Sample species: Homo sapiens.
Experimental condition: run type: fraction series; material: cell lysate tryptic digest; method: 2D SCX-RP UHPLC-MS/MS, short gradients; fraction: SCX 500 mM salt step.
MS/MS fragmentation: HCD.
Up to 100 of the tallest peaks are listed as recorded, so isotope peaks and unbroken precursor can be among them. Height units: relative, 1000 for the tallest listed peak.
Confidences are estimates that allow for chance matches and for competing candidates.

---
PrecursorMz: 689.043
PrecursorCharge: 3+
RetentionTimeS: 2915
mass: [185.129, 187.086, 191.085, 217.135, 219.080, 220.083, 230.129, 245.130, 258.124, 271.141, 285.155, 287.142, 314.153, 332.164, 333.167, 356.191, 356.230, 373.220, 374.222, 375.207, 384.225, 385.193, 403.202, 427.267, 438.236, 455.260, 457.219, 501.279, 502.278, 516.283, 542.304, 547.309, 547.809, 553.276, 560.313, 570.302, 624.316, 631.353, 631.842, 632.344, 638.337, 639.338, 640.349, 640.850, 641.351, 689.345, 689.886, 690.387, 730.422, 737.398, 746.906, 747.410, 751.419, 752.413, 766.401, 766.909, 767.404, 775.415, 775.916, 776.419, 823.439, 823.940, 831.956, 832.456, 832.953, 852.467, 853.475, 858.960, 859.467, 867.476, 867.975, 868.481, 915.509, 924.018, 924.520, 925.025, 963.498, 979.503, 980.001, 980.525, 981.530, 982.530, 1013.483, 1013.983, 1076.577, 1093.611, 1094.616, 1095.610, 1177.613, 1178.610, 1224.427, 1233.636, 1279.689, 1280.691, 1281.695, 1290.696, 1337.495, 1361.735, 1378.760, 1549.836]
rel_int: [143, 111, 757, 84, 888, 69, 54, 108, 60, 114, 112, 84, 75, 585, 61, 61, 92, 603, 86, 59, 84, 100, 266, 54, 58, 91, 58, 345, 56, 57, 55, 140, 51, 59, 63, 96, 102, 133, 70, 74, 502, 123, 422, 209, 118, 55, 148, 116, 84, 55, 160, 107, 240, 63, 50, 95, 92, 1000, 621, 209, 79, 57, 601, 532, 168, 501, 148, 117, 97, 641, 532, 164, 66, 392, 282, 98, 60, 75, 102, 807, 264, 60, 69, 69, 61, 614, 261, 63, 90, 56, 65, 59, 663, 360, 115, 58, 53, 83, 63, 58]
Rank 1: SMLALGNVWLQTLHQPTR 99%
Bonds covered: 14 of 17; From protein: RNA polymerase-associated protein CTR9 homolog (CTR9, Q6PD62); Position in protein: 603-620; Species: Homo sapiens; Order not fixed by the main ion series: S1-M2, P16-R18
Matched peaks: 373.22 y3 +PTR, 501.28 y4 +Q, 638.34 y5 +H, 751.42 y6 +L, 852.47 y7 +T, 980.53 y8 +Q, 1093.61 y9 +L, 547.31 y9^2, 1279.69 y10 +W, 640.35 y10^2, 1378.76 y11 +V, 746.91 y12^2 +N, 1549.84 y13 +G, 775.42 y13^2, 831.96 y14^2 +L, 867.48 y15^2 +A, 924.02 y16^2 +L, 219.08 b2 +SM, 332.16 b3 +L, 403.20 b4 +A, 516.28 b5 +L, 356.19 y3-NH3, 963.50 y8-NH3, 1076.58 y9-NH3, 631.84 y10-NH3^2, 1361.74 y11-NH3, 766.91 y13-NH3^2, 823.44 y14-NH3^2, 858.96 y15-NH3^2, 915.51 y16-NH3^2, 314.15 b3-H2O, 385.19 b4-H2O, 191.09 a2, 375.21 a4, 185.13 internal-LA, 217.14 internal-ML-CO, 245.13 internal-ML, 271.14 internal-GNV, 285.16 internal-LGN, 384.23 internal-LGNV, 457.22 internal-GNVW, 220.08 b2 iso1, 333.17 b3 iso1, 374.22 y3 iso1, 502.28 y4 iso1, 547.81 y9^2 iso1, 632.34 y10-NH3^2 iso1, 639.34 y5 iso1, 640.85 y10^2 iso1, 641.35 y10^2 iso2, 747.41 y12^2 iso1, 767.40 y13-NH3^2 iso1, 775.92 y13^2 iso1, 776.42 y13^2 iso2, 823.94 y14-NH3^2 iso1, 832.46 y14^2 iso1, 832.95 y14^2 iso2, 853.48 y7 iso1, 859.47 y15-NH3^2 iso1, 867.98 y15^2 iso1, 868.48 y15^2 iso2, 924.52 y16^2 iso1, 925.03 y16^2 iso2, 981.53 y8 iso1, 982.53 y8 iso2, 1094.62 y9 iso1, 1095.61 y9 iso2, 1280.69 y10 iso1, 1281.70 y10 iso2